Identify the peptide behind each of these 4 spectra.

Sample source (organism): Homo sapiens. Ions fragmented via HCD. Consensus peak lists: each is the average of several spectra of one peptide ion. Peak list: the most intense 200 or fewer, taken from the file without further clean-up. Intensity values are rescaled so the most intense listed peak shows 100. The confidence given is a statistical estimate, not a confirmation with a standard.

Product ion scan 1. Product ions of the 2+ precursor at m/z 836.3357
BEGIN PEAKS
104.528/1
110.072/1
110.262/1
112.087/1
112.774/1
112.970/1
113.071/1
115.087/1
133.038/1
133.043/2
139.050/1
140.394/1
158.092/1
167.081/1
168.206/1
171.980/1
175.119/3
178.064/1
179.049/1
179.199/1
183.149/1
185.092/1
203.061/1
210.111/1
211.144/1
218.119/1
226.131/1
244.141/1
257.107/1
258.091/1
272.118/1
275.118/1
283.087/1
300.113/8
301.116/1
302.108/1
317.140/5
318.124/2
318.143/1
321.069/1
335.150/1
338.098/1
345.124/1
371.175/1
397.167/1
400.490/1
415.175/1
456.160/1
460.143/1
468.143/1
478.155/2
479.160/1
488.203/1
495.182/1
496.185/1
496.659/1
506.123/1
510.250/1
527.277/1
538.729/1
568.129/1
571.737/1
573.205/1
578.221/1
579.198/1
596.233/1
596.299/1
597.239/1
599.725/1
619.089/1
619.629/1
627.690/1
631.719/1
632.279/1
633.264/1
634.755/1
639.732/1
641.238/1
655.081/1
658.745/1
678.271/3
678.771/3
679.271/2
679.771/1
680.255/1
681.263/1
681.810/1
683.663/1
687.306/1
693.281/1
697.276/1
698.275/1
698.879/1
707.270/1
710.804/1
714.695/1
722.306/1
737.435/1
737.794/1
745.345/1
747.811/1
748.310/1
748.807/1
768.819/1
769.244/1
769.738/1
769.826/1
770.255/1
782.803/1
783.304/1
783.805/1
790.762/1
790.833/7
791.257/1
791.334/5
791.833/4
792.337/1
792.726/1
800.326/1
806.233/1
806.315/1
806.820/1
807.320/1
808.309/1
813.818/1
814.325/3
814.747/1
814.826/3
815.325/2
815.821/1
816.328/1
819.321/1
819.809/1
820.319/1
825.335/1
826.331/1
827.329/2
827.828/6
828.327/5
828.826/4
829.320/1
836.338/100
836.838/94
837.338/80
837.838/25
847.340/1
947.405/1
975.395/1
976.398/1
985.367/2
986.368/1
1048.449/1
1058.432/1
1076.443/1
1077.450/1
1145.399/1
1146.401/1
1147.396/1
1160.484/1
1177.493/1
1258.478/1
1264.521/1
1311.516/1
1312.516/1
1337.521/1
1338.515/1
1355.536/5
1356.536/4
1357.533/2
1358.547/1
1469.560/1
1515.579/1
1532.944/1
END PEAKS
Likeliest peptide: C[+57.0215]RPLC[+57.0215]C[+57.0215]QTTC[+57.0215]C[+57.0215]R
Match confidence: 0.99
Annotation: 112.087 (immonium R-NH3); 133.043 (a1); 158.092 (y1-NH3); 175.119 (y1); 183.149 (int. PL-CO); 211.144 (int. PL); 300.113 (b2-NH3); 301.116 (b2-NH3 iso1); 317.140 (b2); 318.124 (y2-NH3); 318.143 (b2 iso1); 321.069 (int. C[+57.0215]C[+57.0215]); 335.150 (y2); 371.175 (int. PLC[+57.0215]); 397.167 (b3-NH3); 478.155 (y3-NH3); 479.160 (y3-NH3 iso1); 488.203 (b7++); 495.182 (y3); 496.185 (y3 iso1); 510.250 (b4-NH3); 527.277 (b4); 538.729 (b8++); 573.205 (y8++); 578.221 (y4-H2O); 579.198 (y4-NH3); 596.233 (y4); 597.239 (y4 iso1); 678.271 (y10++); 678.771 (y10++ iso1); 679.271 (y10++ iso2); 679.771 (y10++ iso3); 680.255 (y5-NH3); 687.306 (b5); 697.276 (y5); 698.275 (y5 iso1); 747.811 (y11-NH3++); 748.310 (y11-NH3++ iso1); 748.807 (y11-NH3++ iso2); 807.320 (y6-H2O); 808.309 (y6-NH3); 825.335 (y6); 826.331 (y6 iso1); 827.329 (p-H2O++); 827.828 (p-NH3++); 828.327 (p-NH3++ iso1); 828.826 (p-NH3++ iso2); 829.320 (p-NH3++ iso3); 836.338 (p++); 836.838 (p++ iso1); 837.338 (p++ iso2); 837.838 (p++ iso3); 847.340 (b6); 947.405 (a7); 975.395 (b7); 976.398 (b7 iso1); 985.367 (y7); 986.368 (y7 iso1); 1048.449 (a8); 1058.432 (b8-H2O); 1076.443 (b8); 1077.450 (b8 iso1); 1145.399 (y8); 1146.401 (y8 iso1); 1147.396 (y8 iso2); 1177.493 (b9); 1258.478 (y9); 1337.521 (b10); 1338.515 (y10-NH3); 1355.536 (y10); 1356.536 (y10 iso1); 1357.533 (y10 iso2); 1358.547 (y10 iso3)

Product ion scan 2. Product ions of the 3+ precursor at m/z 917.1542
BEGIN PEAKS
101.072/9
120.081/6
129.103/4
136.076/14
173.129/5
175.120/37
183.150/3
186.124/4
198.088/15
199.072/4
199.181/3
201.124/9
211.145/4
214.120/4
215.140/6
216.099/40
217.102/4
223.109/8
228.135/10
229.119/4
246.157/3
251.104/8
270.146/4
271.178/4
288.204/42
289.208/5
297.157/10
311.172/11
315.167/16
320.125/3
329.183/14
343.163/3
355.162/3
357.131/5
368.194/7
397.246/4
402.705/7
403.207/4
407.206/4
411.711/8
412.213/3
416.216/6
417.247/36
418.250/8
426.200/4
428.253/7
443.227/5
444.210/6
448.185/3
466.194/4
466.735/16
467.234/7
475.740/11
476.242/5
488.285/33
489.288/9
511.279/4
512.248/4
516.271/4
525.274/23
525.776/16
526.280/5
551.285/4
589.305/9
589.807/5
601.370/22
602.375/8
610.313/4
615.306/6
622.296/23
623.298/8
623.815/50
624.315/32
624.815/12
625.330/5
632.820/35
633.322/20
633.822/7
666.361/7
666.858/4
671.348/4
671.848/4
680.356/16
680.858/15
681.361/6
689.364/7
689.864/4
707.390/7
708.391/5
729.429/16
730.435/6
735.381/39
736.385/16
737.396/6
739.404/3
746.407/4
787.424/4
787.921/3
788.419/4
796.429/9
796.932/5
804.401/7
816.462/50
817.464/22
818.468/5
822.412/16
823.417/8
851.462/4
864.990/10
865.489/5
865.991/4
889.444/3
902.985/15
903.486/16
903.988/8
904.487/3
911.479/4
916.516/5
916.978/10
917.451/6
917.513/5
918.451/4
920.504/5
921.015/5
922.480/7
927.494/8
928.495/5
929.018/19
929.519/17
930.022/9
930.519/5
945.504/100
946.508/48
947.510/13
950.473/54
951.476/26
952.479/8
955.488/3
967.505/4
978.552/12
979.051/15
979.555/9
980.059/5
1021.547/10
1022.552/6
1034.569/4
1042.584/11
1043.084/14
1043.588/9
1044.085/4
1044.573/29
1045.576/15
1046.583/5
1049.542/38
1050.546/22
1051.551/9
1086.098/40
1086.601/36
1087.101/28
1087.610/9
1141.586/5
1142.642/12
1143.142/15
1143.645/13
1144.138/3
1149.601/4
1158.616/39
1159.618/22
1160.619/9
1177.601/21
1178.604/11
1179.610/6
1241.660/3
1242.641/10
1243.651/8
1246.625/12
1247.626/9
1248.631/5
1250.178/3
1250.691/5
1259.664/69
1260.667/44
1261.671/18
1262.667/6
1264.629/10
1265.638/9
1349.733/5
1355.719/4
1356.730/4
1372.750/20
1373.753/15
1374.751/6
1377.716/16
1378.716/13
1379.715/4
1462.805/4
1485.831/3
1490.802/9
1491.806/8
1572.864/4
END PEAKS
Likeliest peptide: RYSSQLSQVQSLITNVESQLAEIR
Match confidence: 0.99
Annotation: 101.072 (immonium Q); 136.076 (immonium Y); 173.129 (int. LS-CO); 175.120 (y1); 186.124 (int. NV-CO); 198.088 (int. SQ-H2O); 201.124 (int. LS); 214.120 (int. NV); 215.140 (int. IT); 216.099 (int. SQ); 217.102 (int. SQ iso1); 223.109 (int. YS-CO); 228.135 (int. QV); 229.119 (int. VE); 251.104 (int. YS); 271.178 (y2-NH3); 288.204 (y2); 289.208 (y2 iso1); 297.157 (int. SQV-H2O); 311.172 (int. SQL-H2O); 315.167 (int. SQV); 329.183 (int. SQL); 343.163 (int. NVE); 368.194 (b6++); 402.705 (b7-H2O++); 403.207 (b7-H2O++ iso1); 407.206 (b3); 411.711 (b7++); 412.213 (b7++ iso1); 416.216 (int. SSQL); 417.247 (y3); 418.250 (y3 iso1); 428.253 (int. LSQV); 443.227 (int. SQVQ); 444.210 (int. TNVE); 466.194 (int. YSSQ); 466.735 (b8-H2O++); 467.234 (b8-H2O++ iso1); 475.740 (b8++); 476.242 (b8++ iso1); 488.285 (y4); 489.288 (y4 iso1); 516.271 (b9-H2O++); 525.274 (b9++); 525.776 (b9++ iso1); 526.280 (b9++ iso2); 589.305 (b10++); 589.807 (b10++ iso1); 601.370 (y5); 602.375 (y5 iso1); 622.296 (b5); 623.298 (b5 iso1); 623.815 (b11-H2O++); 624.315 (b11-H2O++ iso1); 624.815 (b11-H2O++ iso2); 632.820 (b11++); 633.322 (b11++ iso1); 633.822 (b11++ iso2); 680.356 (b12-H2O++); 680.858 (b12-H2O++ iso1); 681.361 (b12-H2O++ iso2); 689.364 (b12++); 689.864 (b12++ iso1); 707.390 (a6); 708.391 (a6 iso1); 729.429 (y6); 730.435 (y6 iso1); 735.381 (b6); 736.385 (b6 iso1); 737.396 (b6 iso2); 787.424 (b14-H2O++); 787.921 (b14-H2O++ iso1); 788.419 (b14-H2O++ iso2); 796.429 (b14++); 796.932 (b14++ iso1); 804.401 (b7-H2O); 816.462 (y7); 817.464 (y7 iso1); 818.468 (y7 iso2); 822.412 (b7); 823.417 (b7 iso1); 902.985 (b16++); 903.486 (b16++ iso1); 903.988 (b16++ iso2); 904.487 (b16++ iso3); 911.479 (p-NH3+++); 922.480 (a8); 927.494 (y8-H2O); 928.495 (y8-H2O iso1); 945.504 (y8); 946.508 (y8 iso1); 947.510 (y8 iso2); 950.473 (b8); 951.476 (b8 iso1); 952.479 (b8 iso2); 967.505 (b17++); 1021.547 (a9); 1022.552 (a9 iso1); 1044.573 (y9); 1045.576 (y9 iso1); 1046.583 (y9 iso2); 1049.542 (b9); 1050.546 (b9 iso1); 1051.551 (b9 iso2); 1141.586 (y10-NH3); 1149.601 (a10); 1158.616 (y10); 1159.618 (y10 iso1); 1160.619 (y10 iso2); 1177.601 (b10); 1178.604 (b10 iso1); 1179.610 (b10 iso2); 1241.660 (y11-H2O); 1242.641 (y11-NH3); 1243.651 (y11-NH3 iso1); 1246.625 (b11-H2O); 1247.626 (b11-H2O iso1); 1248.631 (b11-H2O iso2); 1259.664 (y11); 1260.667 (y11 iso1); 1261.671 (y11 iso2); 1262.667 (y11 iso3); 1264.629 (b11); 1265.638 (b11 iso1); 1349.733 (a12); 1355.719 (y12-NH3); 1356.730 (y12-NH3 iso1); 1372.750 (y12); 1373.753 (y12 iso1); 1374.751 (y12 iso2); 1377.716 (b12); 1378.716 (b12 iso1); 1379.715 (b12 iso2); 1462.805 (a13); 1485.831 (y13); 1490.802 (b13); 1491.806 (b13 iso1); 1572.864 (y14)

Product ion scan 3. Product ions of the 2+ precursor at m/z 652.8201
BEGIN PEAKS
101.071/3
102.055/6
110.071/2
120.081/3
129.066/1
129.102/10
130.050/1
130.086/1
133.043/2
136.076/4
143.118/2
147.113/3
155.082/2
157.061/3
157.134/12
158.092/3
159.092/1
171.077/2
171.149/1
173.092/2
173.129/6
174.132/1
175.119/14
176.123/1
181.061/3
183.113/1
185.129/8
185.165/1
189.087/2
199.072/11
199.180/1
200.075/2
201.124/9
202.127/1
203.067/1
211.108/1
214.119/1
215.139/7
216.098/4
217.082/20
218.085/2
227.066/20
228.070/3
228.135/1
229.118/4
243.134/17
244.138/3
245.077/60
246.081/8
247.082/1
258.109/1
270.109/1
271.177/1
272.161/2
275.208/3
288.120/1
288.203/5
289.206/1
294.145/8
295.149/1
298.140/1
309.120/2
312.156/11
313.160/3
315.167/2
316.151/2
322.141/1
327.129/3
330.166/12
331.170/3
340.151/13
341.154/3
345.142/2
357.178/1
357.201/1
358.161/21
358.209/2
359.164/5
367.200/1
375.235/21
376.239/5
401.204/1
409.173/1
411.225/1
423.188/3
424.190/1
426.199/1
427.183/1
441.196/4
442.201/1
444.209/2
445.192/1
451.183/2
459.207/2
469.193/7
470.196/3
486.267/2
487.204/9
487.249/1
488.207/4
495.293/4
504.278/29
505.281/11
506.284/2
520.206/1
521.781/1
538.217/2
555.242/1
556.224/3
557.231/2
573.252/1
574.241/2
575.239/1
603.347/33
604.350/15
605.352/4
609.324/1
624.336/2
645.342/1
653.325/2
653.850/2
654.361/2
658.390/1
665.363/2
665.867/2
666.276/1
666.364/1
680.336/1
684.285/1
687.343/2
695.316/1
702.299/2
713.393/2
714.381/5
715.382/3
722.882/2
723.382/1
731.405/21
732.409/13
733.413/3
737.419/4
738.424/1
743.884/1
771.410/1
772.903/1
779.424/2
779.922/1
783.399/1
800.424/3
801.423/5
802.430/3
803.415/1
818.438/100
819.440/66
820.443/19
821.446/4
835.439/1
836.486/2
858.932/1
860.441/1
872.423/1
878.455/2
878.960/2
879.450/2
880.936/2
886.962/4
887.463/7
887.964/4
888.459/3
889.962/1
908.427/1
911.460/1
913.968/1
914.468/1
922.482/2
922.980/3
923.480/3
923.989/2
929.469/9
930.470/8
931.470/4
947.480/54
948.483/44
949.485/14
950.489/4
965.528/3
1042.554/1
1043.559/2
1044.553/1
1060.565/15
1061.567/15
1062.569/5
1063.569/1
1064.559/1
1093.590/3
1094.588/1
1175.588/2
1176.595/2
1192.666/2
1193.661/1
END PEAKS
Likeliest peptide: [+42.0106]-SDLESQVESLR
Match confidence: 0.99
Annotation: 101.071 (immonium Q); 102.055 (a1); 130.050 (b1); 158.092 (y1-NH3); 173.129 (int. SL-CO); 174.132 (int. SL-CO iso1); 175.119 (y1); 176.123 (y1 iso1); 183.113 (int. SL-H2O); 201.124 (int. SL); 202.127 (int. SL iso1); 215.139 (int. LE-CO); 216.098 (int. SQ); 217.082 (a2); 218.085 (a2 iso1); 227.066 (b2-H2O); 228.070 (b2-H2O iso1); 228.135 (int. QV); 229.118 (int. DL); 243.134 (int. LE); 244.138 (int. LE iso1); 245.077 (b2); 246.081 (b2 iso1); 247.082 (b2 iso2); 271.177 (y2-NH3); 288.203 (y2); 289.206 (y2 iso1); 298.140 (int. VES-H2O); 315.167 (int. SQV); 316.151 (int. VES); 327.129 (int. ESQ-H2O); 330.166 (a3); 331.170 (a3 iso1); 340.151 (b3-H2O); 341.154 (b3-H2O iso1); 345.142 (int. ESQ); 357.178 (int. QVE); 357.201 (y6-H2O++); 358.161 (b3); 358.209 (y3-NH3); 359.164 (b3 iso1); 375.235 (y3); 376.239 (y3 iso1); 401.204 (y7-NH3++); 444.209 (int. ESQV); 445.192 (int. DLES); 459.207 (a4); 469.193 (b4-H2O); 470.196 (b4-H2O iso1); 486.267 (y4-H2O); 487.204 (b4); 487.249 (y4-NH3); 488.207 (b4 iso1); 504.278 (y4); 505.281 (y4 iso1); 506.284 (y4 iso2); 521.781 (y9-H2O++); 556.224 (b5-H2O); 557.231 (b5-H2O iso1); 574.241 (b5); 575.239 (b5 iso1); 603.347 (y5); 604.350 (y5 iso1); 605.352 (y5 iso2); 684.285 (b6-H2O); 702.299 (b6); 713.393 (y6-H2O); 714.381 (y6-NH3); 715.382 (y6-NH3 iso1); 731.405 (y6); 732.409 (y6 iso1); 733.413 (y6 iso2); 800.424 (y7-H2O); 818.438 (y7); 819.440 (y7 iso1); 820.443 (y7 iso2); 821.446 (y7 iso3); 929.469 (y8-H2O); 930.470 (y8-H2O iso1); 931.470 (y8-H2O iso2); 947.480 (y8); 948.483 (y8 iso1); 949.485 (y8 iso2); 950.489 (y8 iso3); 1042.554 (y9-H2O); 1060.565 (y9); 1061.567 (y9 iso1); 1062.569 (y9 iso2); 1063.569 (y9 iso3); 1175.588 (y10); 1176.595 (y10 iso1)

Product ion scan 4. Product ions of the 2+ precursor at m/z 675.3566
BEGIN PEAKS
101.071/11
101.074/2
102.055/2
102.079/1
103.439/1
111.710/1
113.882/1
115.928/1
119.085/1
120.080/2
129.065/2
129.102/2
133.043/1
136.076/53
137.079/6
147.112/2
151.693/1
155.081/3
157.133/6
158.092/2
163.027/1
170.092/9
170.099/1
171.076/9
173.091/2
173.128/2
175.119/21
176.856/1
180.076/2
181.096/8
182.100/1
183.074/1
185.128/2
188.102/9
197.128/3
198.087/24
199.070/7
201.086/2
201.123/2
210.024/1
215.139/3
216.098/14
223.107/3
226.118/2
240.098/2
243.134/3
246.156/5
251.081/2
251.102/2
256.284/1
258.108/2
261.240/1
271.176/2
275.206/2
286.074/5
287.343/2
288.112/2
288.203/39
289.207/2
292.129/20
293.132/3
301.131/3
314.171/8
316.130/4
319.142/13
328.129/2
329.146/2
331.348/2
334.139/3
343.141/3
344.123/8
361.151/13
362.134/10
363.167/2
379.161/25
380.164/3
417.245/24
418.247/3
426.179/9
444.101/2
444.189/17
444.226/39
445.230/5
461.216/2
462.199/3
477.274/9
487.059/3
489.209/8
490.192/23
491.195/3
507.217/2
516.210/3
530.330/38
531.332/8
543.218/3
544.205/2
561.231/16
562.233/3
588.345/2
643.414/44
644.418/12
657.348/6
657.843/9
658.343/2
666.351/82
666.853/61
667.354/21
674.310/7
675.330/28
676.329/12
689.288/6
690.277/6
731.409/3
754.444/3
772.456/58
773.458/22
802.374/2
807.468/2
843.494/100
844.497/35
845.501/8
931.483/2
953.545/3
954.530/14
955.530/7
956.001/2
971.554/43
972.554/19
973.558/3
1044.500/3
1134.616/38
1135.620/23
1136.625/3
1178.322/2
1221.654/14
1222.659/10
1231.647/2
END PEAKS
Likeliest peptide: QSYQAEIIELR
Match confidence: 0.99
Annotation: 101.071 (a1); 102.055 (immonium E); 136.076 (immonium Y); 137.079 (immonium Y iso1); 158.092 (y1-NH3); 173.091 (int. AE-CO); 175.119 (y1); 183.074 (int. AE-H2O); 188.102 (a2); 198.087 (b2-H2O); 199.070 (b2-NH3); 201.086 (int. AE); 215.139 (int. EI-CO); 216.098 (b2); 223.107 (int. SY-CO); 243.134 (int. EI); 251.102 (int. SY); 271.176 (y2-NH3); 288.203 (y2); 289.207 (y2 iso1); 292.129 (int. YQ); 293.132 (int. YQ iso1); 314.171 (int. AEI); 329.146 (int. QAE); 361.151 (b3-H2O); 362.134 (b3-NH3); 363.167 (int. YQA); 379.161 (b3); 380.164 (b3 iso1); 417.245 (y3); 418.247 (y3 iso1); 477.274 (y8-H2O++); 489.209 (b4-H2O); 490.192 (b4-NH3); 491.195 (b4-NH3 iso1); 507.217 (b4); 530.330 (y4); 531.332 (y4 iso1); 561.231 (b5-NH3); 562.233 (b5-NH3 iso1); 643.414 (y5); 644.418 (y5 iso1); 666.351 (p-H2O++); 666.853 (p-H2O++ iso1); 667.354 (p-H2O++ iso2); 689.288 (b6-H2O); 690.277 (b6-NH3); 754.444 (y6-H2O); 772.456 (y6); 773.458 (y6 iso1); 802.374 (b7-H2O); 843.494 (y7); 844.497 (y7 iso1); 845.501 (y7 iso2); 953.545 (y8-H2O); 954.530 (y8-NH3); 955.530 (y8-NH3 iso1); 971.554 (y8); 972.554 (y8 iso1); 973.558 (y8 iso2); 1044.500 (b9-H2O); 1134.616 (y9); 1135.620 (y9 iso1); 1136.625 (y9 iso2); 1221.654 (y10); 1222.659 (y10 iso1)